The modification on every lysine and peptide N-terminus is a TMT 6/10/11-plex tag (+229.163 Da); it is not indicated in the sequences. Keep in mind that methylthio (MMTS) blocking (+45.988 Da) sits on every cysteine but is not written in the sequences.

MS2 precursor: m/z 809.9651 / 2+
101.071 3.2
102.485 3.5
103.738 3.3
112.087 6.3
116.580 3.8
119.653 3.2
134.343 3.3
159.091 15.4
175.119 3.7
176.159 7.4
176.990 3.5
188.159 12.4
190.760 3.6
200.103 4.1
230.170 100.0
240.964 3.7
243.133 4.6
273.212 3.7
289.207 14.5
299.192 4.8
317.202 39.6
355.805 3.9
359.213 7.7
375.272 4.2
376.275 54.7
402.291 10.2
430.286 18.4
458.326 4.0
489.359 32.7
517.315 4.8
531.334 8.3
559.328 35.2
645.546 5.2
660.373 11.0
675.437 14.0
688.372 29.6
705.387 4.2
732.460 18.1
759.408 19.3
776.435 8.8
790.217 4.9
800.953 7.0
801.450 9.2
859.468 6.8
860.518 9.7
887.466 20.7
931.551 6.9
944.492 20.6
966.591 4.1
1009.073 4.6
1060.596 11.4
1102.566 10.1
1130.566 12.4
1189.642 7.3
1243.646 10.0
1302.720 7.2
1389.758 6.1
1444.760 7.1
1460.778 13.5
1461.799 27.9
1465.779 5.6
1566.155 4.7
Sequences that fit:
1. SLEEAQGWLK (prob. 99%)
Modified residues: only the fixed ones
Mass error: +1.5 ppm
Share of listed intensity explained: 75%
Cleavages seen: 9 of 9
Source protein: Ethylmalonyl-CoA decarboxylase (ECHDC1, A0A5F9CKD8)
Species: Oryctolagus cuniculus
Residues the ladder does not order: none
What each peak is: 101.071 -> Q immonium, 159.091 -> W immonium, 200.103 -> AQ internal, 230.170 -> tag ion, 243.133 -> LE internal, 289.207 -> a1, 317.202 -> b1, 376.275 -> y1, 402.291 -> a2, 430.286 -> b2, 489.359 -> y2, 531.334 -> a3, 559.328 -> b3, 660.373 -> a4, 675.437 -> y3, 688.372 -> b4, 732.460 -> y4, 759.408 -> b5, 800.953 -> p-H2O 2+, 801.450 -> p-NH3 2+, 859.468 -> a6, 860.518 -> y5, 887.466 -> b6, 931.551 -> y6, 944.492 -> b7, 1060.596 -> y7, 1102.566 -> a8, 1130.566 -> b8, 1189.642 -> y8, 1243.646 -> b9, 1302.720 -> y9

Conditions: The sample was prepared from Oryctolagus cuniculus. Sample details: strain: New Zealand White; material: left ventricular myocardium; tmt channels: daunorubicin-treated and saline control, 3 animals each. The protease used was trypsin. MS instrument: Q Exactive | fragmentation: HCD.